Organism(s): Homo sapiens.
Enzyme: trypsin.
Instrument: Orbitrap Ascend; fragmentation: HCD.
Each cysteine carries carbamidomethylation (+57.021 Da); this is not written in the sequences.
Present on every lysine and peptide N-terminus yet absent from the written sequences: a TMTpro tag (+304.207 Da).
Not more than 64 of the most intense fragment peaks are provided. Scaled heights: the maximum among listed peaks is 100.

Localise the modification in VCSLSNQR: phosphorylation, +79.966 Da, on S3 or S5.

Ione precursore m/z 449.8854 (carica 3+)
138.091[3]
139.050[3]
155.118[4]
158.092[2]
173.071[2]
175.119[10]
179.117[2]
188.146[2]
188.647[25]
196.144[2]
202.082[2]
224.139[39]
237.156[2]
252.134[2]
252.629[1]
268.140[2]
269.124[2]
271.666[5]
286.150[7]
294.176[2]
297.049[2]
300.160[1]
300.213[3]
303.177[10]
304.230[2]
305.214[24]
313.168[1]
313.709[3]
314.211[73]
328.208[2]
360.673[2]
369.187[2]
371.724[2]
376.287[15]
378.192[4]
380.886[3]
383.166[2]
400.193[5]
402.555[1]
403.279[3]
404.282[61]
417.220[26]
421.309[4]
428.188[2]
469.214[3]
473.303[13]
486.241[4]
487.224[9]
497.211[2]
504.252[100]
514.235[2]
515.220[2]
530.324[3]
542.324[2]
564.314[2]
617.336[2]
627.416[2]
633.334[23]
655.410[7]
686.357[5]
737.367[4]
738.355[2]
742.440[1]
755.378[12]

S3, not S5, is consistent with y4++ at 252.629, y4 at 504.252 and y5 at 617.336. The answer is S3, corresponding to VCS[Phospho]LSNQR.

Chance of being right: 99%
Identified fragments:
158.09	y1-NH3
175.12	y1
202.08	int. SN
252.63	y4++
286.15	y2-NH3
303.18	y2
305.21	intact tag
376.29	a1
400.19	y3-NH3
404.28	b1
417.22	y3
486.24	y4-H2O
487.22	y4-NH3
504.25	y4
564.31	b2
617.34	y5
633.33	b3-H3PO4
686.36	y6-H3PO4